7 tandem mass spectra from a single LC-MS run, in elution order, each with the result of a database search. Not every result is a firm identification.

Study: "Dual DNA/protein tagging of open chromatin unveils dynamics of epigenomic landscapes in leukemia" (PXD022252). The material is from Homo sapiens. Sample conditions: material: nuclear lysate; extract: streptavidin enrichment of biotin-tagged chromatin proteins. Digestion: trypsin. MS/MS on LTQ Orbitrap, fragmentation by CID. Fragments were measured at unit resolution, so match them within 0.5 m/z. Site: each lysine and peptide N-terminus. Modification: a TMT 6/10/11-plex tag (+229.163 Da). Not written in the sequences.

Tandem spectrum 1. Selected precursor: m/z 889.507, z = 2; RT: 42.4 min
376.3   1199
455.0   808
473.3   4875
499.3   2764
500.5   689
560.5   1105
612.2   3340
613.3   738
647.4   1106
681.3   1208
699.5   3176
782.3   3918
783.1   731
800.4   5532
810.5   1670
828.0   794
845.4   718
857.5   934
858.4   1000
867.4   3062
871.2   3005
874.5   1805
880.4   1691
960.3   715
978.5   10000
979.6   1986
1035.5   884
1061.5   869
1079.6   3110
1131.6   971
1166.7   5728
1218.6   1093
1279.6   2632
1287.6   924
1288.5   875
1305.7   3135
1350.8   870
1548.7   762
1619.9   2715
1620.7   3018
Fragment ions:
ion	m/z
y1+	376.3
y2+	473.3
y3+	560.5
y4+	647.4
y7+	978.5
y8+	1079.6
y9+	1166.7
y10+	1279.6
y11+	1350.8
b3+	499.3
b4+	612.2
b5+	699.5
b6+	800.4
b9+	1131.6
b10+	1218.6
b11+	1305.7
y8-H2O+	1061.5
b5-H2O+	681.3
b11-H2O+	1287.6
precursor-H2O++	880.4
b3+ iso1	500.5
b4+ iso1	613.3
y7+ iso1	979.6
b11-H2O+ iso1	1288.5
Suggested sequence: PTALSTPSFSSPK (confident, 99%)
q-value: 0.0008
Protein: MORC family CW-type zinc finger protein 3 (MORC3, Q14149)
Protein's organism: Homo sapiens
Order not shown by the fragments: P1-T2, P7-F9

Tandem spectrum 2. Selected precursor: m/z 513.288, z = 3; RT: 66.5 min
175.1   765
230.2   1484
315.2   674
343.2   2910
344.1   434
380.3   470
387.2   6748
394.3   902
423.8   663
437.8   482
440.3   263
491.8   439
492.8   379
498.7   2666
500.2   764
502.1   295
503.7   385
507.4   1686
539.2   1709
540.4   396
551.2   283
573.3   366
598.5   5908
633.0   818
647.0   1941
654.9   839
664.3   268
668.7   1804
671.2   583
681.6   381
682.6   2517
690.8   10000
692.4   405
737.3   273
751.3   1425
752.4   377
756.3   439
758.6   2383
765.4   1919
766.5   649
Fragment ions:
ion	m/z
y1+	175.1
y5+	551.2
y6+	664.3
y7+	751.3
y9++	500.2
y11++	598.5
b1+	343.2
b2+	440.3
b3+	539.2
b5++	394.3
b6++	437.8
b9++	573.3
b10++	647.0
b11++	682.6
a1+	315.2
precursor-H2O+++	507.4
b3+ iso1	540.4
y7+ iso1	752.4
Suggested sequence: LPVPESITGFAR + a sodium ion in place of a proton (+21.982 Da) (site open) (probable, 90%)
Protein: CDGSH iron-sulfur domain-containing protein 2 (CISD2, Q8N5K1)
Protein's organism: Homo sapiens

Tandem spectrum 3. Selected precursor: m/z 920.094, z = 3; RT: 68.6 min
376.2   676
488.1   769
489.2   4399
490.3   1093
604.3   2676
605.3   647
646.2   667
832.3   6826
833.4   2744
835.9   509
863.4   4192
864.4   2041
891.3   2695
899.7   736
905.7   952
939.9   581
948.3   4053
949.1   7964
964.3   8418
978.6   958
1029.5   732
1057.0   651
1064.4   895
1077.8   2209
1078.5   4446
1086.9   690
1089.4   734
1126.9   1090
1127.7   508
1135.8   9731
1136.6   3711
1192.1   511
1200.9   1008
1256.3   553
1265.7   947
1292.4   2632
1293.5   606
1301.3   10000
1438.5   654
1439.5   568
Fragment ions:
ion	m/z
y1+	376.2
y2+	489.2
y3+	604.3
y6+	863.4
y7+	978.6
y9+	1292.4
y14++	964.3
y16++	1057.0
y19++	1200.9
b2+	488.1
b4+	646.2
b6+	832.3
b8+	1089.4
b13++	891.3
b14++	948.3
b17++	1077.8
b18++ or y18++	1135.8
y2+ iso1	490.3
y3+ iso1	605.3
b6+ iso1	833.4
y6+ iso1	864.4
y9+ iso1	1293.5
Suggested sequence: EESAADWALYTYEDGSDDLK with a sodium ion in place of a proton (+21.982 Da) (unlocalised) (probable, 90%)
Protein: Drebrin (DBN1, Q16643)
Protein's organism: Homo sapiens

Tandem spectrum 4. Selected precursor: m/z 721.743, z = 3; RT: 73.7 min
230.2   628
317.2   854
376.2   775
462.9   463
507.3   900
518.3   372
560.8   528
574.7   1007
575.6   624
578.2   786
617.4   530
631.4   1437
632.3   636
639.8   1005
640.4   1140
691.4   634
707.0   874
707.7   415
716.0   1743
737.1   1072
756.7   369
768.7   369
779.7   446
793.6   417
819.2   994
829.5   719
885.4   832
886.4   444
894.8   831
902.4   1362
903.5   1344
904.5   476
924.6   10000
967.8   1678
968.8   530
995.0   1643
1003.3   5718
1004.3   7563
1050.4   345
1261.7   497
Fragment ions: none made
Suggested sequence: unknown

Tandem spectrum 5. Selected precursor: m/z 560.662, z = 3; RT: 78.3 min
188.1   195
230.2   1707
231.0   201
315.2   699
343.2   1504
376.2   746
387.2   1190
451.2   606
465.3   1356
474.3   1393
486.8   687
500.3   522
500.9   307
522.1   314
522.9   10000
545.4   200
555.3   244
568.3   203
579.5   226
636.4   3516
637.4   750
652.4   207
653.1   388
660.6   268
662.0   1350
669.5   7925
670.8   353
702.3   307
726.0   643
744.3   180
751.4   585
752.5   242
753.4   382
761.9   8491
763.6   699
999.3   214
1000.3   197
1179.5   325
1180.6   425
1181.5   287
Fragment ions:
ion	m/z
y1+	376.2
y3+	636.4
y4+	751.4
y6++	500.3
y9++	669.5
b1+	343.2
b3+	568.3
b6++	465.3
b7++	522.9
b8++	579.5
a1+	315.2
y3+ iso1	637.4
y4+ iso1	752.5
Suggested sequence: IPQLPEDLFK with a sodium ion in place of a proton (+21.982 Da) (unlocalised) (probable, 90%)
Protein: Exportin-4 (XPO4, Q9C0E2)
Protein's organism: Homo sapiens

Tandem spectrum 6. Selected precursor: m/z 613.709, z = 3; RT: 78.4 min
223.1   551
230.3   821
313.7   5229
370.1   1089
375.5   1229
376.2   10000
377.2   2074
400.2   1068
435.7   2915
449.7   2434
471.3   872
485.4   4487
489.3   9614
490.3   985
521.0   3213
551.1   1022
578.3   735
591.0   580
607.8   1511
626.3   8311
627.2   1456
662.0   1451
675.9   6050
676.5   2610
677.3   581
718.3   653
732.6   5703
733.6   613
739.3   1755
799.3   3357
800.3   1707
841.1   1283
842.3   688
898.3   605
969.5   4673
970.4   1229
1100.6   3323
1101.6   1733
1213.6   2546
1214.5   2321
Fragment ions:
ion	m/z
y1+	376.2
y2+	489.3
y3+	626.3
y3++	313.7
y4+	739.3
y4++	370.1
y5++	435.7
y7++	521.0
y8++	578.3
b5+	799.3
b5++	400.2
b6++	449.7
b7+	969.5
b7++	485.4
b8+	1100.6
b8++	551.1
b9+	1213.6
b10++	675.9
b11++	732.6
y6++ or y2-H2O+	471.3
y1+ iso1	377.2
y2+ iso1	490.3
y3+ iso1	627.2
b5+ iso1	800.3
b7+ iso1	970.4
b8+ iso1	1101.6
b9+ iso1	1214.5
Suggested sequence: VILEDVAMLHIK (confident, 99%)
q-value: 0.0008
Protein: Bifunctional glutamate/proline--tRNA ligase (EPRS1, P07814)
Protein's organism: Homo sapiens
Order not shown by the fragments: V1-E4

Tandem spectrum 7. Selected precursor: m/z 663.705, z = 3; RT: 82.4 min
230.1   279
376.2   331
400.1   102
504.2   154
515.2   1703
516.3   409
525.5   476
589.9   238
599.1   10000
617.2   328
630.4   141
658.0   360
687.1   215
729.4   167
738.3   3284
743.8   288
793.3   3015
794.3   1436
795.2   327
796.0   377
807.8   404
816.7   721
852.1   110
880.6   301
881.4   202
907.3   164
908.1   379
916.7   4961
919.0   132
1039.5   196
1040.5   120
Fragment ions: none made
Suggested sequence: unassigned